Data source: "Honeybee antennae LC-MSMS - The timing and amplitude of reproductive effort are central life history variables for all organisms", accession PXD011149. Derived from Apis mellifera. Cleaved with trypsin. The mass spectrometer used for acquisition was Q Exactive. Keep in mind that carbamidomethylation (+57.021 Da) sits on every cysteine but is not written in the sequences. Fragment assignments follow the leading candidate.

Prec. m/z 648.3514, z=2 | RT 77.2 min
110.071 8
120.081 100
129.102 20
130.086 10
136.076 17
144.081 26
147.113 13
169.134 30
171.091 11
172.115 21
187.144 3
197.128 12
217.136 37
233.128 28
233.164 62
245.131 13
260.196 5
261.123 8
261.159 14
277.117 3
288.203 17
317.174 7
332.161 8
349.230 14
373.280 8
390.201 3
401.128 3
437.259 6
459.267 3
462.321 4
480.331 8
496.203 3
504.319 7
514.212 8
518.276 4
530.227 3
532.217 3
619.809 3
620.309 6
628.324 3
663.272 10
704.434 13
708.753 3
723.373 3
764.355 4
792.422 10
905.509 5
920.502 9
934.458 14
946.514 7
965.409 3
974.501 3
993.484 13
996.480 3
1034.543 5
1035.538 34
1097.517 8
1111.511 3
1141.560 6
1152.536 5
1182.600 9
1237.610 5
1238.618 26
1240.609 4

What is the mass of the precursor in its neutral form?
Take the m/z, subtract 1.00728, multiply what remains by 2, and you get 1294.688 Da.

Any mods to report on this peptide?
No, there is none to report.

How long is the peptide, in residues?
Residues: 11.

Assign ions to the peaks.
147.113 = y1, 260.196 = y2, 373.280 = y3, 504.319 = y4, 704.434 = y6, 920.502 = y8, 1035.538 = y9, 518.276 = y9(2+), 1182.600 = y10, 261.159 = b2, 129.102 = y1-18, 130.086 = y1-17, 233.164 = a2, 332.161 = internal SLM, 120.081 = immonium F

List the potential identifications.
1. LFDSESLMLLK	near certain, 99%

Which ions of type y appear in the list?
y1, y2, y3, y4, y6, y8, y9 and y10.

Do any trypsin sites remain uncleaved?
None were missed.

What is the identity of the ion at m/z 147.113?
It is y1 at m/z 147.113: the last residue (K), charge 1+.

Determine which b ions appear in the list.
b2.